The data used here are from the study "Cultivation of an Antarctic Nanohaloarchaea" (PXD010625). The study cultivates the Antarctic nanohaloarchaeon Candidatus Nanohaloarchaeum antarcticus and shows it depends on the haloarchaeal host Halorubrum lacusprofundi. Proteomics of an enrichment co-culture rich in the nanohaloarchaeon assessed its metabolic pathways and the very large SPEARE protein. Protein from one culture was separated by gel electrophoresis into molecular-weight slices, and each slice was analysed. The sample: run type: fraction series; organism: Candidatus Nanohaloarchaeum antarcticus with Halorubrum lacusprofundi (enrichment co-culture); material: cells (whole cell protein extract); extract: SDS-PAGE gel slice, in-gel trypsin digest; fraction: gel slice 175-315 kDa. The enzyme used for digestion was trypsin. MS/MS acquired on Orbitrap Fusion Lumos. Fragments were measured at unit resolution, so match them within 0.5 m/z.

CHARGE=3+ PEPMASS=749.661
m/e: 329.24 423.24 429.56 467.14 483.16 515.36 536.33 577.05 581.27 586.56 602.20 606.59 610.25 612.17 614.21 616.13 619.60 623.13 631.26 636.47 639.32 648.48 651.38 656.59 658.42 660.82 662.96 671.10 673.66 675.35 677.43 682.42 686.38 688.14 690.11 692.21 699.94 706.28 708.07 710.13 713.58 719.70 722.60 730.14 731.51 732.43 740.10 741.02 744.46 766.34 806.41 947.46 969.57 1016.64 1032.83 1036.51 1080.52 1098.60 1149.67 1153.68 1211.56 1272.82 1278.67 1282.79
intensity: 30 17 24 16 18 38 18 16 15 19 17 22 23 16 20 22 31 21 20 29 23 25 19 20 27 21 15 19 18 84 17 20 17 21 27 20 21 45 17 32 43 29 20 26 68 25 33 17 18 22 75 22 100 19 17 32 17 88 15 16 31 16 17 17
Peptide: GSDYIGDQEAIEYMC(cam)SVGPR
Certainty: 99%
Lower-ranked matches: none in contention
Formula: C94H143N25O35S2
Calculated mass: 2245.9620 Da
Intensity explained: 38%
Backbone bonds with an ion: 10 of 19
Residues the ladder does not order: G1-Y4, G6-Q8, E9-A10, S16-V17, G18-R20
Peak identities: 329.24 is y3 | 423.24 is b4 | 515.36 is y5 | 536.33 is b5 | 606.59 is y10++ | 675.35 is y6 | 706.28 is y12++ | 806.41 is y7 | 947.46 is b9-H2O | 969.57 is y8 | 1036.51 is b10 | 1080.52 is y9-H2O | 1098.60 is y9 | 1149.67 is b11 | 1211.56 is y10 | 1278.67 is b12